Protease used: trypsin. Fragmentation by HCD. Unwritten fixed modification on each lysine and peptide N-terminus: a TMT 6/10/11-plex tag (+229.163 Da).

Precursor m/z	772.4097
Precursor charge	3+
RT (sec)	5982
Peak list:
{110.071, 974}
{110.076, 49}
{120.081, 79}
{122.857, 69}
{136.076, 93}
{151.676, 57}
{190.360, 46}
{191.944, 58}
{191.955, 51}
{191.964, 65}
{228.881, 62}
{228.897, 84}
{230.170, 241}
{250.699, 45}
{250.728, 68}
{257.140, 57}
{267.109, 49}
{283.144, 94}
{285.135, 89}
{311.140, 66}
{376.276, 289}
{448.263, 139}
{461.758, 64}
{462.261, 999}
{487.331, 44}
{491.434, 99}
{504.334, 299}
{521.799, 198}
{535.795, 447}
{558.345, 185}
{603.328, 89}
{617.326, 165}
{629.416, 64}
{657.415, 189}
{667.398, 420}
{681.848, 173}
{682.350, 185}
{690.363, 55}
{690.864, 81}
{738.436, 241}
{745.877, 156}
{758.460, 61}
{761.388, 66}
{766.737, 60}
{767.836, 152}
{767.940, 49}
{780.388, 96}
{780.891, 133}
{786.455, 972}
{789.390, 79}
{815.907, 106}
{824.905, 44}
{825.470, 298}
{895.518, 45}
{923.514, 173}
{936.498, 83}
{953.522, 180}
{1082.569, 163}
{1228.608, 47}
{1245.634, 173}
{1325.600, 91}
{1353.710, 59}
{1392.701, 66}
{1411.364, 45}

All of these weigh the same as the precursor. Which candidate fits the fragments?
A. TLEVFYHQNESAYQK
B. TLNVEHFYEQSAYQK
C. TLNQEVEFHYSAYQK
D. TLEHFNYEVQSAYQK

Option: B; peptide: TLNVEHFYEQSAYQK. b and y ions that find a matching peak: 8 for A, 20 for B, 9 for C and 10 for D.

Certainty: almost certain
Fragment ions:
110.071: imm H
120.081: imm F
136.076: imm Y
230.170: tag ion
257.140: int(HF-28)
267.109: int(EH)
283.144: int(FY-28)
285.135: int(HF)
311.140: int(FY)
376.276: y1
462.261: b6^2
504.334: y2
535.795: b7^2
558.345: b3
617.326: b8^2
629.416: a4
657.415: b4
667.398: y3
681.848: b9^2
682.350: b9^2 iso1
738.436: y4
745.877: b10^2
758.460: a5
766.737: parent-17^3
780.388: b11-18^2
780.891: b11-18^2 iso1
786.455: b5
789.390: b11^2
815.907: b12-18^2
824.905: b12^2
825.470: y5
895.518: a6
923.514: b6
936.498: y6-17
953.522: y6
1082.569: y7
1228.608: y8-17
1245.634: y8
1392.701: y9